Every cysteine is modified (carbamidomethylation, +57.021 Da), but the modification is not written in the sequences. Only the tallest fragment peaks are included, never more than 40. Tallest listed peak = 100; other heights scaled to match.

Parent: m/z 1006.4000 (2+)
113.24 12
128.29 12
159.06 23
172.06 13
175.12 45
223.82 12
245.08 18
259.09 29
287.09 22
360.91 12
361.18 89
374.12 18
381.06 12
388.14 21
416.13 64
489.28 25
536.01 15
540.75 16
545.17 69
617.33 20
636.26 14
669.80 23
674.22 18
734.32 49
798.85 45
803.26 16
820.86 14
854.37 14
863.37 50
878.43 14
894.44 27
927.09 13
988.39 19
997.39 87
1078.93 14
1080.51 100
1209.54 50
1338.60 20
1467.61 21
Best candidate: (ac)-EDEEEEEGENYQKGER 0.99
Modified residues: acetylation on the N-terminus
Chemical formula: C80H118N22O39
Bond coverage: 12 of 15
Protein match: Secretogranin-1 (CHGB, P05060)
Position in protein: 163-178
Matched peaks: 1080.51 [y9]; 361.18 [y3]; 997.39 [p-18^2]; 545.17 [b4]; 416.13 [b3]; 863.37 [y14^2]; 1209.54 [y10]; 734.32 [y12^2]; 175.12 [y1]; 798.85 [y13^2]; 259.09 [a2]; 894.44 [y7]; 489.28 [y4]; 669.80 [y11^2]; 287.09 [b2]; 388.14 [a3]; 1338.60 [y11]; 617.33 [y5]; 245.08 [int(DE)]; 674.22 [b5]; 374.12 [int(DEE)]; 540.75 [y9^2]; 803.26 [b6]; 854.37 [y14-18^2]; 172.06 [b1]

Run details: The biological source of the sample is Homo sapiens. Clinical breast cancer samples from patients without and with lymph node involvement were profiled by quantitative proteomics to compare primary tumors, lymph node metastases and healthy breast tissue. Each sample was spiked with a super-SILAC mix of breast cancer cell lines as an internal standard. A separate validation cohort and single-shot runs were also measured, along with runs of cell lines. Proteins were subjected to digestion with trypsin. Fragmentation was carried out by HCD.